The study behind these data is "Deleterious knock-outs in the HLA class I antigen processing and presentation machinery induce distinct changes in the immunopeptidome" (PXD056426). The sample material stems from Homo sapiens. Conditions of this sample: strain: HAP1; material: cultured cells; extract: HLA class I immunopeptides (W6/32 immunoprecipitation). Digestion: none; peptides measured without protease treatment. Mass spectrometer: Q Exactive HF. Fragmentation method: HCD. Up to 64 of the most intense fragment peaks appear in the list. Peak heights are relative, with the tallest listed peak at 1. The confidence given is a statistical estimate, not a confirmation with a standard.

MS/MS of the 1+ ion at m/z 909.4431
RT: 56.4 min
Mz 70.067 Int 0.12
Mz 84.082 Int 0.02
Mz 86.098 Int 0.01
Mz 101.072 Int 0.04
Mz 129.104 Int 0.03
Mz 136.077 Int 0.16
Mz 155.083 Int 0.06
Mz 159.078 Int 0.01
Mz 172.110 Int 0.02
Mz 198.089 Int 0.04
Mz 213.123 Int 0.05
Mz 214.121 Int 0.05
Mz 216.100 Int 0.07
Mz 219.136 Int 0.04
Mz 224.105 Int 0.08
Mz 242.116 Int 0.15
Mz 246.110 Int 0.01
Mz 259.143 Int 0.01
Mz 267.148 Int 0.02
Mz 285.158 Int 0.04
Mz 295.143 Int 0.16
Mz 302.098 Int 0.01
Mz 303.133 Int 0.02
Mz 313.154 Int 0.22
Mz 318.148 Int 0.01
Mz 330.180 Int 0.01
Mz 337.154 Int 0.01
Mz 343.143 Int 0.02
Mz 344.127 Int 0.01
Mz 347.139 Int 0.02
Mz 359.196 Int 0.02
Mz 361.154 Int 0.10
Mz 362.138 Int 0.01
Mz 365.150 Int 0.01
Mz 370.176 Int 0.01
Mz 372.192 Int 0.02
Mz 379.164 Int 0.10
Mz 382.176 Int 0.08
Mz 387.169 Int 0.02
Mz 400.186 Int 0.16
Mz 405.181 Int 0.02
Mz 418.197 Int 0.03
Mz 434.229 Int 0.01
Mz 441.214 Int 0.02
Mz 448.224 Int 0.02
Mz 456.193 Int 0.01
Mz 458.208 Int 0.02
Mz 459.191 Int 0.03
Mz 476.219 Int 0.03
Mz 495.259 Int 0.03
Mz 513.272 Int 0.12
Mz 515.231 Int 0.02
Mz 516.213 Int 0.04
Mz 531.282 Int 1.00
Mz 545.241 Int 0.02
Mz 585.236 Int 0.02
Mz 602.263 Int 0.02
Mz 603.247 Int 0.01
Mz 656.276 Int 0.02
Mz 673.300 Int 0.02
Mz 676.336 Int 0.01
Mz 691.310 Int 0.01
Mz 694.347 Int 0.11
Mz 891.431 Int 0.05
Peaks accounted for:
y2	219.14
y5	434.23
y6	531.28
y7	694.35
b2	216.10
b3	379.16
b4	476.22
b7	691.31
y4-H2O	359.20
y6-H2O	513.27
y7-H2O	676.34
b4-H2O	458.21
b4-NH3	459.19
b5-H2O	515.23
b5-NH3	516.21
b6-H2O	602.26
b6-NH3	603.25
b7-H2O	673.30
a1	101.07
a4	448.22
parent-H2O	891.43
internal PG	155.08
internal SA	159.08
internal PGS-H2O	224.11
internal PGS	242.12
internal SAS	246.11
internal GSAS	303.13
internal PGSA	313.15
internal YPG	318.15
internal PGSAS	400.19
internal SYPG	405.18
immonium P	70.07
immonium L/I	86.10
immonium Y	136.08
Ranking:
1. QSYPGSASL (firm, 99%)
Elemental formula: C39H60N10O15 | Theoretical neutral mass: 908.4240 Da | Matched intensity: 75% | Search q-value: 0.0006 | Source protein: Homeobox protein DLX-1 (DLX1, P56177) | Stretches of unproven order: Q1-S2, G5-A7, S8-L9